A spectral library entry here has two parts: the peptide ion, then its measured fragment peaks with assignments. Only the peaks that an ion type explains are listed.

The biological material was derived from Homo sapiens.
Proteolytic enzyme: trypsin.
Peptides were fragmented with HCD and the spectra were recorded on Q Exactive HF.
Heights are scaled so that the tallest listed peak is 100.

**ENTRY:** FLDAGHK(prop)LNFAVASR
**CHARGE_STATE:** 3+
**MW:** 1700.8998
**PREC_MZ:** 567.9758
# m/z (Th),rel_int,annotation
120.081,100.0,imm. F
175.120,19.8,y1+
233.165,39.5,a2+
261.161,6.8,b2+
333.189,13.9,y3+
432.259,20.2,y4+
503.294,20.1,y5+
599.841,12.9,y10++
650.367,14.6,y6+
663.870,7.3,y12++
721.385,21.5,y13++
764.407,24.3,y7+
877.486,25.1,y8+
1052.550,6.8,b9+
1061.606,15.3,y9+
Certainty: 90%

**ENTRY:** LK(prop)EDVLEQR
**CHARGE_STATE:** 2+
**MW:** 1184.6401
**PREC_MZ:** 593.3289
# m/z (Th),rel_int,annotation
86.097,47.3,imm. L/I
175.119,25.7,y1+
298.212,28.2,b2+
303.178,21.5,y2+
432.221,9.4,y3+
536.789,8.9,y8++
545.305,15.6,y4+
644.373,22.0,y5+
759.402,31.5,y6+
870.429,8.7,y7-H2O+
888.443,100.0,y7+
1072.562,10.3,y8+
Certainty: 90%

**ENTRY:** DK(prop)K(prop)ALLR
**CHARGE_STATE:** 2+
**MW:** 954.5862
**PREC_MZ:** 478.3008
# m/z (Th),rel_int,annotation
86.097,13.5,imm. L/I
88.040,14.6,a1+
157.134,8.0,int. AL-CO
175.119,27.5,y1+
185.129,8.4,int. AL
271.177,3.8,y2-NH3+
283.130,5.5,b2-NH3+
288.203,18.2,y2+
300.155,17.4,b2+
328.728,3.3,y5++
369.249,8.6,int. K(prop)K(prop)
384.262,3.1,y3-NH3+
401.288,19.9,y3+
420.787,10.7,y6++
472.325,71.0,y4+
484.276,15.9,b3+
555.316,3.7,b4+
656.446,100.0,y5+
Certainty: 85%
Other contenders: DK(prop)K(prop)ALIR (confidence 5%)